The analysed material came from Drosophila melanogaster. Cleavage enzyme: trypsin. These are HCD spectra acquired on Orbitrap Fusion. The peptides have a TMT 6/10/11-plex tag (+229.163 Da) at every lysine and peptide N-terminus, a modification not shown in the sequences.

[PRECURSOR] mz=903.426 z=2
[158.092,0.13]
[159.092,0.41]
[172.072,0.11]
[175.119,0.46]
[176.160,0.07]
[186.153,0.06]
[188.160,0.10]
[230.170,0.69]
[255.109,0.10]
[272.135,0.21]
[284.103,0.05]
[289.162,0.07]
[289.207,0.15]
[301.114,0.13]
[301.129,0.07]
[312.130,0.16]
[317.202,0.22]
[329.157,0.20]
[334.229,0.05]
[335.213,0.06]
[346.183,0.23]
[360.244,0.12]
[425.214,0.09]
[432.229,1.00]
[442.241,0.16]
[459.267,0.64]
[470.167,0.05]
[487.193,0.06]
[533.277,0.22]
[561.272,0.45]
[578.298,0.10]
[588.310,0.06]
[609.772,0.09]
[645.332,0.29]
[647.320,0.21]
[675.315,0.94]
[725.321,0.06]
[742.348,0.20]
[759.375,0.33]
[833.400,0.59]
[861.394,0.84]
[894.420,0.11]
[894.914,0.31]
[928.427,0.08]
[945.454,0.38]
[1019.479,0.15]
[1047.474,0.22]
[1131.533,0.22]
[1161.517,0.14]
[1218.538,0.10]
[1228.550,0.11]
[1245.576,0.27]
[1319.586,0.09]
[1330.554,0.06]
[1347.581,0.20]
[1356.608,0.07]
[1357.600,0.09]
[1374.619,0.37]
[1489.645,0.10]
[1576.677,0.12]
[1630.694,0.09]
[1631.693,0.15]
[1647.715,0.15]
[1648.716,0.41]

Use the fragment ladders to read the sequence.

The precursor sits at m/z 903.426 with charge 2+, so the neutral mass is 1804.837 Da.

y-ion ladder, read starting at the C-terminus, from H2O plus a proton (19.018):
y1 175.119: +156.101 = R
y2 289.162: +114.043 = N
y3 346.183: +57.021 = G
y4 459.267: +113.084 = L/I
y5 588.310: +129.043 = E
y6 645.332: +57.022 = G
y7 759.375: +114.043 = N
y8 945.454: +186.079 = W
y9 1131.533: +186.079 = W
y10 1245.576: +114.043 = N
y11 1374.619: +129.043 = E
y12 1489.645: +115.026 = D
Spacing between the final y ion and MH+: 316.20 = S with the terminal +229.16

b series, read from the N-terminus, beginning at a proton (1.007):
b1 317.202: +316.195 = S with the terminal +229.16
b2 432.229: +115.027 = D
b3 561.272: +129.043 = E
b4 675.315: +114.043 = N
b5 861.394: +186.079 = W
b6 1047.474: +186.080 = W
b7 1161.517: +114.043 = N
b8 1218.538: +57.021 = G
b9 1347.581: +129.043 = E

SDENWWNGEIGNR, calculated mass 1804.833 Da, is the peptide that was matched. The ladders do not distinguish L from I.

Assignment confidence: firm
Fragment assignments:
158.092,y1-NH3
159.092,imm(W)
172.072,int NG
175.119,y1
230.170,intact tag
272.135,y2-NH3
289.162,y2
289.207,a1
301.114,int NGE
301.129,int NW
317.202,b1
329.157,y3-NH3
346.183,y3
432.229,b2
442.241,y4-NH3
459.267,y4
487.193,int WNGE
533.277,a3
561.272,b3
588.310,y5
645.332,y6
647.320,a4
675.315,b4
742.348,y7-NH3
759.375,y7
833.400,a5
861.394,b5
894.420,precursor-H2O++
894.914,precursor-NH3++
928.427,y8-NH3
945.454,y8
1019.479,a6
1047.474,b6
1131.533,y9
1161.517,b7
1218.538,b8
1228.550,y10-NH3
1245.576,y10
1319.586,a9
1330.554,b9-NH3
1347.581,b9
1356.608,y11-H2O
1357.600,y11-NH3
1374.619,y11
1489.645,y12